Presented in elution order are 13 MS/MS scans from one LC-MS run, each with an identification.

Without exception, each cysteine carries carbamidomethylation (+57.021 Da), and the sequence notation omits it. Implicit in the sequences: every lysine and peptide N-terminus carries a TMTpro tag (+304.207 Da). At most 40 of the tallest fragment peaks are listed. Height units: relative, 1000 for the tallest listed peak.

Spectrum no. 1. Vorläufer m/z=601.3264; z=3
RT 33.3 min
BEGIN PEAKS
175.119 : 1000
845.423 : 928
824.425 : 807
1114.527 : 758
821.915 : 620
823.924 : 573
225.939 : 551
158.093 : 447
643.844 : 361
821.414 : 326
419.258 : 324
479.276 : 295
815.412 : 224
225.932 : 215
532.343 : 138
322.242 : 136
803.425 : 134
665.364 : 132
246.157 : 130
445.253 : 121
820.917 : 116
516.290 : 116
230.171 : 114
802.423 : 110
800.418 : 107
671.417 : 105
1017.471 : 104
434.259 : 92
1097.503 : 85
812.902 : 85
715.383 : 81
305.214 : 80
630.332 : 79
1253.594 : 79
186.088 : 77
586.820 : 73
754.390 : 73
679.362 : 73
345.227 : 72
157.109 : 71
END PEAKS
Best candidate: NLRPGDSQNAAQAR
Confidence in the match: 99%
Modifications: only the fixed ones | Precursor error: +3.2 ppm | Measured neutral mass: 1800.957 Da
Peak assignments: y1-H2O at 157.109, y1-NH3 at 158.093, y1 at 175.119, internal-NA at 186.088, y2 at 246.157, tag ion at 305.214, b1 at 419.258, y4 at 445.253, b6 2+ at 479.276, y5 at 516.290, b2 at 532.343, b8 2+ at 586.820, y6 at 630.332, b9 2+ at 643.844, b3-NH3 at 671.417, b10 2+ at 679.362, y8 at 845.423, y10 at 1017.471, y11-NH3 at 1097.503, y11 at 1114.527, y12-NH3 at 1253.594

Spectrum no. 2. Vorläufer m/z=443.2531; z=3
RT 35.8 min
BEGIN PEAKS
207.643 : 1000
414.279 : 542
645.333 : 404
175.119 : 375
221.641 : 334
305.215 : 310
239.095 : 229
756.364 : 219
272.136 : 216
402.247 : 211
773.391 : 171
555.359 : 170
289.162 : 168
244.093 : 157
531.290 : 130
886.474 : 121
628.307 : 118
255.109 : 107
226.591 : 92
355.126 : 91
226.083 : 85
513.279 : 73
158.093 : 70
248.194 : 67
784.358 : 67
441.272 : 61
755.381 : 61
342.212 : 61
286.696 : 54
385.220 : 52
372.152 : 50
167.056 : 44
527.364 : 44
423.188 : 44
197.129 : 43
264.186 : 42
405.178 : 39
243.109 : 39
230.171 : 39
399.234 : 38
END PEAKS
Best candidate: HLQNEINR
Confidence in the match: 99%
Modifications: only the fixed ones | Precursor error: +3.4 ppm | Measured neutral mass: 1326.737 Da
Peak assignments: y1-NH3 at 158.093, y1 at 175.119, b1 2+ at 221.641, internal-NE-H2O at 226.083, internal-QN at 243.109, internal-NE at 244.093, y2-NH3 at 272.136, y2 at 289.162, tag ion at 305.215, b3 2+ at 342.212, internal-QNE at 372.152, y3-NH3 at 385.220, b4 2+ at 399.234, y3 at 402.247, a1 at 414.279, y4-H2O at 513.279, a2 at 527.364, y4 at 531.290, b2 at 555.359, y5-NH3 at 628.307, y5 at 645.333, y6-H2O at 755.381, y6-NH3 at 756.364, y6 at 773.391, y7 at 886.474

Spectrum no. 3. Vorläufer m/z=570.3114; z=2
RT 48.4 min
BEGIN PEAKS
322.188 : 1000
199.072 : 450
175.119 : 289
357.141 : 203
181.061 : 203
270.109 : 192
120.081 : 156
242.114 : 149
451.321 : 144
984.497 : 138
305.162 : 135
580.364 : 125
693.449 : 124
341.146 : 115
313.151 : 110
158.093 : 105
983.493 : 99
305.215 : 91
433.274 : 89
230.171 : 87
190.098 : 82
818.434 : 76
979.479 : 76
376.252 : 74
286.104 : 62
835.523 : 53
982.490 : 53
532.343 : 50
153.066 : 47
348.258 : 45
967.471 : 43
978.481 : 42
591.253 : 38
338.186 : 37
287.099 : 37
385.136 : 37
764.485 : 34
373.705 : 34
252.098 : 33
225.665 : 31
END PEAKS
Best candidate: AGVNGDFR
Confidence in the match: 99%
Modifications: only the fixed ones | Precursor error: +2.4 ppm | Measured neutral mass: 1138.608 Da
Peak assignments: imm(F) at 120.081, y1-NH3 at 158.093, y1 at 175.119, internal-NGD at 287.099, y2-NH3 at 305.162, tag ion at 305.215, y2 at 322.188, a1 at 348.258, b1 at 376.252, b2 at 433.274, b3 at 532.343, y5-NH3 at 591.253, b6 at 818.434

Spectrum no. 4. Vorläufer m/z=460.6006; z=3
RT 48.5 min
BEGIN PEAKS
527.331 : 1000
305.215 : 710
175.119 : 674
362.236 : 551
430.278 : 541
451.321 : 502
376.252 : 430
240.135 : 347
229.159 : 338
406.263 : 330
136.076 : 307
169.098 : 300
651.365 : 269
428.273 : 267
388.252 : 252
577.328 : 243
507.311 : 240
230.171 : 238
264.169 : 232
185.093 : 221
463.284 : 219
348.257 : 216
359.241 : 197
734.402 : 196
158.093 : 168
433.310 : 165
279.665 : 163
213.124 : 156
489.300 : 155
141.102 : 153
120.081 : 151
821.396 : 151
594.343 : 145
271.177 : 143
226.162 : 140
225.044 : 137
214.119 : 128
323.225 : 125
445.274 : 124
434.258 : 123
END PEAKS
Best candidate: TTSGTTPAAIR
Confidence in the match: 99%
Modifications: only the fixed ones | Precursor error: +4.3 ppm | Measured neutral mass: 1378.780 Da
Peak assignments: y1-NH3 at 158.093, y1 at 175.119, internal-PAA at 240.135, y5 2+ at 264.169, y2-NH3 at 271.177, tag ion at 305.215, y3 at 359.241, b1 at 406.263, y4 at 430.278, b2-H2O at 489.300, b2 at 507.311, y5 at 527.331, b3 at 594.343, b4 at 651.365, b5-H2O at 734.402

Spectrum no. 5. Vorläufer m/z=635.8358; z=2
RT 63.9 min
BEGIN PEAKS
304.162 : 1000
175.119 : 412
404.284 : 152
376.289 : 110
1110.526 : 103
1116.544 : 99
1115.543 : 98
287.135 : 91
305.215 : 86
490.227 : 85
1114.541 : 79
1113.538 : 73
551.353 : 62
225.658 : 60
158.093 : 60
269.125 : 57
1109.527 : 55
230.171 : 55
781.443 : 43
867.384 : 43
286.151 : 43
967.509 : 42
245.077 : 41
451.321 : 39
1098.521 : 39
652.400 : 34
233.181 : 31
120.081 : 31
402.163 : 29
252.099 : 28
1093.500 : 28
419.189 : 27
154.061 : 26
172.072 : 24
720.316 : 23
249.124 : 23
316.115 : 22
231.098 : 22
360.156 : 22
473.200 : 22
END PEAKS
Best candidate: VFTEADER
Confidence in the match: 99%
Modifications: only the fixed ones | Precursor error: +3.5 ppm | Measured neutral mass: 1269.657 Da
Peak assignments: imm(F) at 120.081, y1-NH3 at 158.093, y1 at 175.119, internal-TE at 231.098, internal-DE at 245.077, internal-FT at 249.124, y2-H2O at 286.151, y2-NH3 at 287.135, y2 at 304.162, tag ion at 305.215, internal-EAD at 316.115, a1 at 376.289, y3-NH3 at 402.163, b1 at 404.284, y3 at 419.189, y4-NH3 at 473.200, y4 at 490.227, b2 at 551.353, b3 at 652.400, y6 at 720.316, b4 at 781.443, y7 at 867.384, b6 at 967.509

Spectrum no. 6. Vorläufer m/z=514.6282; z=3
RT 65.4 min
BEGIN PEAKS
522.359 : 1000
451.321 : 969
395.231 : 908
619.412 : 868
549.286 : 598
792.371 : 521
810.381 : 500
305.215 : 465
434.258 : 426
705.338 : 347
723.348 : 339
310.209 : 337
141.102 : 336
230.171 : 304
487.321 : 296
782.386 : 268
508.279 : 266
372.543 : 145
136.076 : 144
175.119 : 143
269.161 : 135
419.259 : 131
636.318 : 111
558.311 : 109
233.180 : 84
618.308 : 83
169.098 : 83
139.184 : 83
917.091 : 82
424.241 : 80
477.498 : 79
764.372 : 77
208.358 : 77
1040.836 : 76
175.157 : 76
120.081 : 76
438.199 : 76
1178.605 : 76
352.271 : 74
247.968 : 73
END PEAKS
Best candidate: EDSSSIPAK
Confidence in the match: 99%
Modifications: only the fixed ones | Precursor error: +2.2 ppm | Measured neutral mass: 1540.863 Da
Peak assignments: internal-PA-CO at 141.102, internal-PA at 169.098, tag ion at 305.215, y3 2+ at 310.209, b1 at 434.258, y1 at 451.321, y2 at 522.359, b2 at 549.286, b3-H2O at 618.308, y3 at 619.412, b3 at 636.318, b4-H2O at 705.338, b4 at 723.348, a5 at 782.386, b5-H2O at 792.371, b5 at 810.381

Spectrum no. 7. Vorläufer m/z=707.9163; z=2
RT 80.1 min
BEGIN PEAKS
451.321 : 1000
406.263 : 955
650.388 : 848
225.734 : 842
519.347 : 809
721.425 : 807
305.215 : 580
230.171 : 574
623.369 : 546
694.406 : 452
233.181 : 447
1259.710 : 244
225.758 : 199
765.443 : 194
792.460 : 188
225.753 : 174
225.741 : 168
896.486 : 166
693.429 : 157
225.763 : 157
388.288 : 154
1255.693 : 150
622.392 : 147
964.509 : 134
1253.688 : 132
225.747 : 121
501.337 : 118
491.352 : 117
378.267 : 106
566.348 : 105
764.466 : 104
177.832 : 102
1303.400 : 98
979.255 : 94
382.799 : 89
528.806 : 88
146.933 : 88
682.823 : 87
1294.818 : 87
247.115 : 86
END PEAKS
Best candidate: TLMAAGDK
Confidence in the match: 99%
Modifications: only the fixed ones | Precursor error: +2.4 ppm | Measured neutral mass: 1413.818 Da
Peak assignments: tag ion at 305.215, a1 at 378.267, b1 at 406.263, y1 at 451.321, a2 at 491.352, b2-H2O at 501.337, b2 at 519.347, y2 at 566.348, a3 at 622.392, y3 at 623.369, b3 at 650.388, a4 at 693.429, y4 at 694.406, b4 at 721.425, a5 at 764.466, y5 at 765.443, b5 at 792.460, y6 at 896.486, b7 at 964.509

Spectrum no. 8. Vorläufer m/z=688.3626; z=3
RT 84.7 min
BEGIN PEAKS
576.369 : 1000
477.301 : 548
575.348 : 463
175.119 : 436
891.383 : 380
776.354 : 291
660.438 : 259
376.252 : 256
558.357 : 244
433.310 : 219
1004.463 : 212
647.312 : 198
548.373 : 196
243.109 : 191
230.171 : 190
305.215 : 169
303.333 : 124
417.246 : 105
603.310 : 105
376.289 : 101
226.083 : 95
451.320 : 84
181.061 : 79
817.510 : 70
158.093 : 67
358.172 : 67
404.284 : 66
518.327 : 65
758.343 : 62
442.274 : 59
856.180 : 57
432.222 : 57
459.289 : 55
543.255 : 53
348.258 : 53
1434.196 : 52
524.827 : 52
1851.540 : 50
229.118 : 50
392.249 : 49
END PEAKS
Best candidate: ATVLQNQLDESQQER
Confidence in the match: 99%
Modifications: only the fixed ones | Precursor error: +2.1 ppm | Measured neutral mass: 2062.066 Da
Peak assignments: y1-NH3 at 158.093, y1 at 175.119, internal-LD at 229.118, internal-QN at 243.109, tag ion at 305.215, a1 at 348.258, b1 at 376.252, y3 at 432.222, b2-H2O at 459.289, b2 at 477.301, y4-NH3 at 543.255, a3 at 548.373, b3-H2O at 558.357, b3 at 576.369, y5 at 647.312, y6-H2O at 758.343, y6 at 776.354, b5 at 817.510, y7 at 891.383, y8 at 1004.463

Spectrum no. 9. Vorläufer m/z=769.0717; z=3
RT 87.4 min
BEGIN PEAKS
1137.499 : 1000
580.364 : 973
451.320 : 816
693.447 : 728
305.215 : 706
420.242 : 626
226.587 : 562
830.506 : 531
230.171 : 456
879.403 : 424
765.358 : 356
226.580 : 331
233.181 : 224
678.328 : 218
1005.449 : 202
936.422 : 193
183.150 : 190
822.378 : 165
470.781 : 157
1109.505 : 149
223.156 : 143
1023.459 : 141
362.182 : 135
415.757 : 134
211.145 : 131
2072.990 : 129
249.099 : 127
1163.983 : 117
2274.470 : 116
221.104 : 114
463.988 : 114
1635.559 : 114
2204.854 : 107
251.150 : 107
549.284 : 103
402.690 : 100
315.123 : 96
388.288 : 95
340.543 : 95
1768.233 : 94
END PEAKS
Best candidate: DEESGGGSNPLQHLEK
Confidence in the match: 99%
Modifications: only the fixed ones | Precursor error: +3.9 ppm | Measured neutral mass: 2304.193 Da
Peak assignments: internal-PL-CO at 183.150, internal-PL at 211.145, internal-HL-CO at 223.156, internal-HL at 251.150, tag ion at 305.215, y4 2+ at 415.757, b1 at 420.242, y1 at 451.320, y5-H2O 2+ at 470.781, b2 at 549.284, y2 at 580.364, b3 at 678.328, y3 at 693.447, b4 at 765.358, b5 at 822.378, y4 at 830.506, b6 at 879.403, b7 at 936.422, b8-H2O at 1005.449, b8 at 1023.459, a9 at 1109.505, b9 at 1137.499

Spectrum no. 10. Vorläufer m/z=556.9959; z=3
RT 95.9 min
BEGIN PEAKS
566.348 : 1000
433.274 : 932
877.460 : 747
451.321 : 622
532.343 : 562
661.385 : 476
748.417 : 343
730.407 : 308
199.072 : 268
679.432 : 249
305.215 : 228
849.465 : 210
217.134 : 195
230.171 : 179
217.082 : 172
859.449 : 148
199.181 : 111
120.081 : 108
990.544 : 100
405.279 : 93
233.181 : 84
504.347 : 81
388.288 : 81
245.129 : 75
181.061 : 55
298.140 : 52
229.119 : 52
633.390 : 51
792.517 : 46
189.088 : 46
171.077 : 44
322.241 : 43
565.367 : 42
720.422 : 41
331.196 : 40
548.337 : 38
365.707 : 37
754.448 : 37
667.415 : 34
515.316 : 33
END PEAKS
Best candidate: QVESELIDK
Confidence in the match: 99%
Modifications: only the fixed ones | Precursor error: +4.1 ppm | Measured neutral mass: 1667.966 Da
Peak assignments: internal-ES-CO at 189.088, internal-ES-H2O at 199.072, internal-ES at 217.082, internal-VE at 229.119, tag ion at 305.215, a1 at 405.279, b1 at 433.274, y1 at 451.321, a2 at 504.347, b2-NH3 at 515.316, b2 at 532.343, y2-H2O at 548.337, y2 at 566.348, a3 at 633.390, b3 at 661.385, y3 at 679.432, a4 at 720.422, b4-H2O at 730.407, b4 at 748.417, y4 at 792.517, a5 at 849.465, b5-H2O at 859.449, b5 at 877.460, b6 at 990.544

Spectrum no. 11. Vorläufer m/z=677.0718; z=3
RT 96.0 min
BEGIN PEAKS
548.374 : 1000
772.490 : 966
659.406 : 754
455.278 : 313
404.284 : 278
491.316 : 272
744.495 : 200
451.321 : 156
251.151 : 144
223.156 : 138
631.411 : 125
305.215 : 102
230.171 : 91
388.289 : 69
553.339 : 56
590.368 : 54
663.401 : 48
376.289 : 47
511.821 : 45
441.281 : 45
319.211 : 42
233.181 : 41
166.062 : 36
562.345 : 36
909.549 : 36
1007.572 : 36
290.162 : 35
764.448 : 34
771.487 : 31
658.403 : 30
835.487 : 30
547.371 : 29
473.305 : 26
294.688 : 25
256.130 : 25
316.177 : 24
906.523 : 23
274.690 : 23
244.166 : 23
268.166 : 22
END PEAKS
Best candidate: VSPAIHITAATDPK
Confidence in the match: 99%
Modifications: only the fixed ones | Precursor error: +3.5 ppm | Measured neutral mass: 2028.194 Da
Peak assignments: internal-IH-CO at 223.156, internal-IH at 251.151, internal-SPA at 256.130, y2 2+ at 274.690, tag ion at 305.215, a1 at 376.289, b1 at 404.284, y1 at 451.321, b6 2+ at 455.278, b2-H2O at 473.305, b2 at 491.316, b7 2+ at 511.821, y2 at 548.374, b8-H2O 2+ at 553.339, b8 2+ at 562.345, a4 at 631.411, b4 at 659.406, y3 at 663.401, a5 at 744.495, y4 at 764.448, b5 at 772.490, y5 at 835.487, y6 at 906.523, b6 at 909.549, y7 at 1007.572

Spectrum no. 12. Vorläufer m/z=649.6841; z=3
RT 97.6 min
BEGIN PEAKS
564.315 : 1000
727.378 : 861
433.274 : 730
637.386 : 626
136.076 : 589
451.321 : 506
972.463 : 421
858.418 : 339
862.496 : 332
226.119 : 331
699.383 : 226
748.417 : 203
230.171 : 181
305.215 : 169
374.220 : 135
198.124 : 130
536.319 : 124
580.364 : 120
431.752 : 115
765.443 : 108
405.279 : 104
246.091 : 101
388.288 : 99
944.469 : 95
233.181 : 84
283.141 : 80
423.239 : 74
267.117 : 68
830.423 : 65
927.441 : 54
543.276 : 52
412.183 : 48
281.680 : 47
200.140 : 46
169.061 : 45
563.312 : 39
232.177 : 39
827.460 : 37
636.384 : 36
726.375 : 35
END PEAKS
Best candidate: QMYMNLPQGEK
Confidence in the match: 99%
Modifications: only the fixed ones | Precursor error: +2.8 ppm | Measured neutral mass: 1946.030 Da
Peak assignments: imm(Y) at 136.076, internal-PQ-CO at 198.124, internal-PQ at 226.119, internal-MN at 246.091, y2-H2O 2+ at 281.680, internal-PQG at 283.141, tag ion at 305.215, y4-H2O 2+ at 374.220, a1 at 405.279, internal-PQGE at 412.183, y5-NH3 2+ at 423.239, y5 2+ at 431.752, b1 at 433.274, y1 at 451.321, a2 at 536.319, b2 at 564.315, y2 at 580.364, y3 at 637.386, a3 at 699.383, b3 at 727.378, y4-NH3 at 748.417, y4 at 765.443, a4 at 830.423, b4 at 858.418, y5 at 862.496, a5 at 944.469, b5 at 972.463

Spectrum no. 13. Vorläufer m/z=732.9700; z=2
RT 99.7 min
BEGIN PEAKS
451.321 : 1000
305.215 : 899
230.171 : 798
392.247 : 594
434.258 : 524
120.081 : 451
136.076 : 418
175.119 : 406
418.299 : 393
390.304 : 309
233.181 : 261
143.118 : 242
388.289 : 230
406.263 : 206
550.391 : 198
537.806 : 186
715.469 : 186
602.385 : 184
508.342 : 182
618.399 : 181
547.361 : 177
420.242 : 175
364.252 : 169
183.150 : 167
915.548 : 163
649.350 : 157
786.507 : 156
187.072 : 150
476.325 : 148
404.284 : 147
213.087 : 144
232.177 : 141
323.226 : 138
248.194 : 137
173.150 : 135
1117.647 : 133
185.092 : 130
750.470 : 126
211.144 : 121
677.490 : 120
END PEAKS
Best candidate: SPILAEVK
Confidence in the match: 99%
Modifications: only the fixed ones | Precursor error: +3.1 ppm | Measured neutral mass: 1463.925 Da
Peak assignments: tag ion at 305.215, a1 at 364.252, b1 at 392.247, y1 at 451.321, y2 at 550.391, b3 at 602.385, b4 at 715.469, y4 at 750.470, b5 at 786.507, b6 at 915.548

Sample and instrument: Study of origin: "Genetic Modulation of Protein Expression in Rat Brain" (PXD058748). Sample from Rattus norvegicus. Experimental condition: material: whole brain. Digested with trypsin. Instrument used: Orbitrap Fusion. Fragmentation used: HCD.